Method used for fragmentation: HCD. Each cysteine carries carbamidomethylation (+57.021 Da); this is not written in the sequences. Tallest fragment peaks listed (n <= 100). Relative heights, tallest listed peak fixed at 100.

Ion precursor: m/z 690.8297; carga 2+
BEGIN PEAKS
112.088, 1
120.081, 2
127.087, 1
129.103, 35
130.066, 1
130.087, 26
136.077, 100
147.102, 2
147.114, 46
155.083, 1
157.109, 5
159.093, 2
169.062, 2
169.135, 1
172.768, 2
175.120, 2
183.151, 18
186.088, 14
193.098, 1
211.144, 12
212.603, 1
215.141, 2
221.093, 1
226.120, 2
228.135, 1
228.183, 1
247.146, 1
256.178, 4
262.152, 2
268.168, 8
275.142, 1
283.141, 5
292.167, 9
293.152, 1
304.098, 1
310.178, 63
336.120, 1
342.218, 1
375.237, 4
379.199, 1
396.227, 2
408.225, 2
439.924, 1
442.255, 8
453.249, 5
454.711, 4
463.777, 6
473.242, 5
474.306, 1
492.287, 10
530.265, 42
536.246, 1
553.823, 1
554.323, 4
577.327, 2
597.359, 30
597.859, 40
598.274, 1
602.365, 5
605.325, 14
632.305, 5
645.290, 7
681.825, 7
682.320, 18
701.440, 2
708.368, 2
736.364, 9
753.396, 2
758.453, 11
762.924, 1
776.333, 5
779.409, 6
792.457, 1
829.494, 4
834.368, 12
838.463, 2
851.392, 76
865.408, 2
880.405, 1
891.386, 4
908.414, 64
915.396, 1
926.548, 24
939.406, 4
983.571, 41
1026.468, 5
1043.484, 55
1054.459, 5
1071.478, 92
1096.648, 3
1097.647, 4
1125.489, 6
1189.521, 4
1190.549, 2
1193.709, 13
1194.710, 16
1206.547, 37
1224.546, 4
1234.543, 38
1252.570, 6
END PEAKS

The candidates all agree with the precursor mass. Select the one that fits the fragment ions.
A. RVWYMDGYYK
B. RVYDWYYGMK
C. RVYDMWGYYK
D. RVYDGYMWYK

A, RVWYMDGYYK. The b and y ions that match come to 18 for A, 5 for B, 13 for C and 8 for D.

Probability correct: 99%
Ion assignments: y1 +K (147.11), y2 +Y (310.18), y3 +Y (473.24), y4 +G (530.27), y5 +D (645.29), y6 +M (776.33), y7 +Y (939.41), y9 +VW (1224.55), b2 +RV (256.18), b3 +W (442.26), b4 +Y (605.33), b5 +M (736.36), b6 +D (851.39), b7 +G (908.41), b7²⁺ (454.71), b8 +Y (1071.48), b8²⁺ (536.25), b9 +Y (1234.54), y1-H2O (129.10), y1-NH3 (130.09), y2-H2O (292.17), y2-NH3 (293.15), y9-H2O (1206.55), b6-NH3 (834.37), b7-NH3 (891.39), b8-NH3 (1054.46), a2 (228.18), a4 (577.33), a5 (708.37), a8 (1043.48), p-H2O²⁺ (681.83), p-NH3²⁺ (682.32), int GY-CO (193.10), int GY (221.09), int MDG (304.10), int DGY (336.12), Imm-R-NH3 (112.09), Imm-Y (136.08), Imm-W (159.09)